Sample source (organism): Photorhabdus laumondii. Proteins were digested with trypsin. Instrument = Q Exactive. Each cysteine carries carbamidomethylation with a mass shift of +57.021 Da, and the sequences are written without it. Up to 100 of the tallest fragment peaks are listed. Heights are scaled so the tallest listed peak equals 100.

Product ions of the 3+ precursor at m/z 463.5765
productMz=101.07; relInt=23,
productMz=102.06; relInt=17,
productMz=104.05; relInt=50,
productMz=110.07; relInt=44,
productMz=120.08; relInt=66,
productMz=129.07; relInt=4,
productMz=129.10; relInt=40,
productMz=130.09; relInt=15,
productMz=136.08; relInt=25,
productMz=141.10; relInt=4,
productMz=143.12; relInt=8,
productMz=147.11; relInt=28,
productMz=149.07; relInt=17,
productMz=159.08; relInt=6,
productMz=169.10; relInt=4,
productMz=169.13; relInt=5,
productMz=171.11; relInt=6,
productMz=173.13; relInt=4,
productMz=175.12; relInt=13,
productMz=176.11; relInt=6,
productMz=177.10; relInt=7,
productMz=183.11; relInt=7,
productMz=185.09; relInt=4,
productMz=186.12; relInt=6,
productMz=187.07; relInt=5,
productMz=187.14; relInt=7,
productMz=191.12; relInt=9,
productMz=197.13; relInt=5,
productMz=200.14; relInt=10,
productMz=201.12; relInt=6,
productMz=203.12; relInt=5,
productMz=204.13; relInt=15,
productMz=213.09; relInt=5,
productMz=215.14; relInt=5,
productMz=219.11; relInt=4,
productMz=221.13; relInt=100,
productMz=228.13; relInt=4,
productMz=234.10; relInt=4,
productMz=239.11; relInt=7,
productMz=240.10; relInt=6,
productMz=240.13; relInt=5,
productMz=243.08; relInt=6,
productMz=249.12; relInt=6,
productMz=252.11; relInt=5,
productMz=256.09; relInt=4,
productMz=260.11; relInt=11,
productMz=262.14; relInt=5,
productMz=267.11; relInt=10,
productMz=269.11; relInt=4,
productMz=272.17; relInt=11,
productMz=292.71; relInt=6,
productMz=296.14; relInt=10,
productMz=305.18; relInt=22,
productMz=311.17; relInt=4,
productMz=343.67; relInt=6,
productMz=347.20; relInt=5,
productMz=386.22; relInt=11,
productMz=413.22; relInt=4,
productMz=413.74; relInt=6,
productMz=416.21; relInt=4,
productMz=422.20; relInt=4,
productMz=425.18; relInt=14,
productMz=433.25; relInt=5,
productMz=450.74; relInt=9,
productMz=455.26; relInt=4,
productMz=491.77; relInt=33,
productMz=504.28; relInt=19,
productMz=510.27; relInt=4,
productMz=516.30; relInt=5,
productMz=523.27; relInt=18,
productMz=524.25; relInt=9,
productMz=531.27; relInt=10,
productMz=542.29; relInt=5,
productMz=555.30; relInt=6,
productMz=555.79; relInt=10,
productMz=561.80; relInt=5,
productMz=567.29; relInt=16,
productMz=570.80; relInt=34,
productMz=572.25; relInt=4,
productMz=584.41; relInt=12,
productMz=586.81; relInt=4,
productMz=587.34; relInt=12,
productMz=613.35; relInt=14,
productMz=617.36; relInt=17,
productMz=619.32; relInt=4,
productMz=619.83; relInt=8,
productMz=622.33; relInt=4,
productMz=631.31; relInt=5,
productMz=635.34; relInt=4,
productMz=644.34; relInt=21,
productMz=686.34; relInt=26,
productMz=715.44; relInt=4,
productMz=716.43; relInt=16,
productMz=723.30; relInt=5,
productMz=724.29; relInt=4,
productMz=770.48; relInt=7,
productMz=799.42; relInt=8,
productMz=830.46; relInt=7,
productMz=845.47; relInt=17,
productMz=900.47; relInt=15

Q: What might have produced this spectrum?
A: TFGTHEVIAQTGK
Estimated confidence: secure, 99%

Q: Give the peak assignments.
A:
101.07 Imm-Q
102.06 Imm-E
110.07 Imm-H
120.08 Imm-F
129.10 y1-H2O+
130.09 y1-NH3+
147.11 y1+
159.08 internal-GT
186.12 y2-H2O+
204.13 y2+
221.13 a2+
239.11 internal-TH
249.12 b2+
267.11 internal-HE
296.14 internal-GTH
305.18 y3+
416.21 y4-NH3+
425.18 internal-GTHE
433.25 y4+
491.77 y9++
504.28 y5+
542.29 y10++
561.80 y11-H2O++
570.80 y11++
617.36 y6+
635.34 y12-H2O++
644.34 y12++
716.43 y7+
845.47 y8+
Further peaks fit a co-eluting peptide: MQQVTIYHNPR/3 at m/z 462.90, with y1+ 175.12, b2+ 260.11, y2+ 272.17, y3+ 386.22, y4+ 523.27, y5+ 686.34, y6+ 799.42, y7+ 900.47